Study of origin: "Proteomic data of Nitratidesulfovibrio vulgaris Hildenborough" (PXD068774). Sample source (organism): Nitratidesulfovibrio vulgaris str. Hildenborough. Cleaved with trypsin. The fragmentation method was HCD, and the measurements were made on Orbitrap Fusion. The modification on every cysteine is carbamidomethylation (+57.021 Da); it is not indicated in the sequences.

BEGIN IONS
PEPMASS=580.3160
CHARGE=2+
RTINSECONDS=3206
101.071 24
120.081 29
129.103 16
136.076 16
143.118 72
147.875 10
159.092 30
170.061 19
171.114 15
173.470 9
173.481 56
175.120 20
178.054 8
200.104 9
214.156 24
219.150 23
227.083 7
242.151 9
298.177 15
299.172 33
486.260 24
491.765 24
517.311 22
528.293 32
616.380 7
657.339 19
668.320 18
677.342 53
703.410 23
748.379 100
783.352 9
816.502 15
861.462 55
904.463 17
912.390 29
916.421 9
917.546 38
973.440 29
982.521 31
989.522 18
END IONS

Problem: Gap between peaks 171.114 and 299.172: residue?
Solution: It works out to 128.058, which fits glutamine (Q) (residue mass 128.059).

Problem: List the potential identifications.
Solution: VAQLACALASR [confident]

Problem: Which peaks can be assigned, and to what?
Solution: 101.07 imm(Q), 143.12 a2, 171.11 b2, 175.12 y1, 200.10 internal-AQ, 214.16 internal-QL-CO, 242.15 internal-QL, 299.17 b3, 486.26 y9-H2O 2+, 517.31 y5, 677.34 y6, 748.38 y7, 861.46 y8, 989.52 y9

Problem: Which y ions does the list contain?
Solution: y1, y5, y6, y7, y8 and y9.

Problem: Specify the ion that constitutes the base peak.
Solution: m/z 748.379 is identified as y7, representing the last 7 residues (ACALASR), charge 1+.

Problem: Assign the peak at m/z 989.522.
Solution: Peak m/z 989.522 -> y9: the last 9 residues (QLACALASR), charge 1+.

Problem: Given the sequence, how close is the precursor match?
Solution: The mass error is -0.4 ppm, as the calculated m/z is 580.3162.